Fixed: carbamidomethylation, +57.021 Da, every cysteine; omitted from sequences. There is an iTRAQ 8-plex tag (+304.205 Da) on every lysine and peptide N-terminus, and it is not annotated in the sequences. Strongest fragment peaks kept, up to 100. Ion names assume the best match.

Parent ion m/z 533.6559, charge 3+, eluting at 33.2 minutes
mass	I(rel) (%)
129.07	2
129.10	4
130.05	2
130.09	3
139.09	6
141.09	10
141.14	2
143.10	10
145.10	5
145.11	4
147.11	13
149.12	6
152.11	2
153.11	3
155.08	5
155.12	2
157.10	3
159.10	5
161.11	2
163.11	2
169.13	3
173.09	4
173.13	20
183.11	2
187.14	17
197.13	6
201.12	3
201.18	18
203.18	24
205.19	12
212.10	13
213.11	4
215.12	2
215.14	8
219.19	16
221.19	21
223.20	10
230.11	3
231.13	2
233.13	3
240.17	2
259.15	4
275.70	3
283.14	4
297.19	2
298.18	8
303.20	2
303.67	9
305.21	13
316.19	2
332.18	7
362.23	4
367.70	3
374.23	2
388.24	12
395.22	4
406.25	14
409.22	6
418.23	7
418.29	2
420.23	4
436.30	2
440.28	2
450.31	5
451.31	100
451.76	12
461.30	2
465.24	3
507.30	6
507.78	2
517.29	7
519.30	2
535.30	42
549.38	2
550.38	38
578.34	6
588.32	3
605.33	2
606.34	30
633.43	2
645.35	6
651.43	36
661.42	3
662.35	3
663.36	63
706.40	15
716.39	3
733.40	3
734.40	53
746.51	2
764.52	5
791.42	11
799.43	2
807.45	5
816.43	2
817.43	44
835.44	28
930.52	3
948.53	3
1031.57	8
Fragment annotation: 451.31 is y1; 550.38 is y2; 275.70 is y2 2+; 651.43 is y3; 764.52 is y4; 406.25 is b1; 535.30 is b2; 606.34 is b3; 663.36 is b4; 734.40 is b5; 835.44 is b6; 948.53 is b7; 746.51 is y4-H2O; 517.29 is b2-H2O; 588.32 is b3-H2O; 645.35 is b4-H2O; 716.39 is b5-H2O; 817.43 is b6-H2O; 930.52 is b7-H2O; 1031.57 is b8-H2O; 578.34 is a3; 706.40 is a5; 807.45 is a6; 129.07 is int(AG); 155.08 is int(AT-H2O); 173.09 is int(AT); 173.13 is int(TV-CO); 183.11 is int(TV-H2O); 187.14 is int(TL-CO); 197.13 is int(TL-H2O); 201.12 is int(TV); 212.10 is int(GAT-H2O); 215.14 is int(TL); 230.11 is int(GAT)
Candidate: TEAGATLTVK (secure)
Elemental formula: C56[13C]14H123N17[15N]2O22
Calculated mass: 1597.9500 Da
Intensity explained: 62%
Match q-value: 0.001
Observed mass: 1597.946 Da
Residues the ladder does not order: none

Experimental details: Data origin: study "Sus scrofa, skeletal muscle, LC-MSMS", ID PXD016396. The sample was prepared from Sus scrofa domesticus. The sample: run type: fraction series; strain: Duroc x Landrace x Large White crossbred; material: longissimus dorsi skeletal muscle; multiplexed diets: control (1.31% lysine), lysine deficiency (0.83% lysine), lysine rescue, pooled reference; fraction: 12. Protein digestion was performed with trypsin. The mass spectrometer used was Orbitrap Fusion, with HCD as the fragmentation method.